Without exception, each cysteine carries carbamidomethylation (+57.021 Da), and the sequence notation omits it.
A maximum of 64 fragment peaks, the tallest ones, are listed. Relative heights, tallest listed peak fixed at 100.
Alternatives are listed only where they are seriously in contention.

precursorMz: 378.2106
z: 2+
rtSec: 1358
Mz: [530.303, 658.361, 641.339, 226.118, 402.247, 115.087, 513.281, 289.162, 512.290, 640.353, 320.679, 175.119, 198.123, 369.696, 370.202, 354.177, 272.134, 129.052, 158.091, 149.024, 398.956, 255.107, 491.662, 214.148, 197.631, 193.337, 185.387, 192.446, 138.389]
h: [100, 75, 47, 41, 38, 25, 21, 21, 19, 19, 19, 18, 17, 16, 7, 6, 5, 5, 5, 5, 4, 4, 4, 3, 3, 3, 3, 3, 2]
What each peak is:
ion	m/z
y1+	175.119
y2+	289.162
y3+	402.247
y4+	530.303
y5+	658.361
b2+	226.118
b3+	354.177
y1-NH3+	158.091
y2-NH3+	272.134
y4-H2O+	512.290
y4-NH3+	513.281
y5-NH3+	641.339
a2+	198.123
p-NH3++	369.696
First choice: PQQLNR [99%]
Chemical formula: C31H54N12O10
Precursor mass error: -2.6 ppm
Share of listed intensity explained: 80%
Cleavages seen: 5 of 5
Protein match: Brain-specific serine protease 4 (PRSS22, Q9GZN4)
Location: 44-49
Observed mass: 754.407 Da

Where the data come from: Source species: Homo sapiens. Digestion of the proteins employed trypsin. The technique used to fragment the peptides was HCD.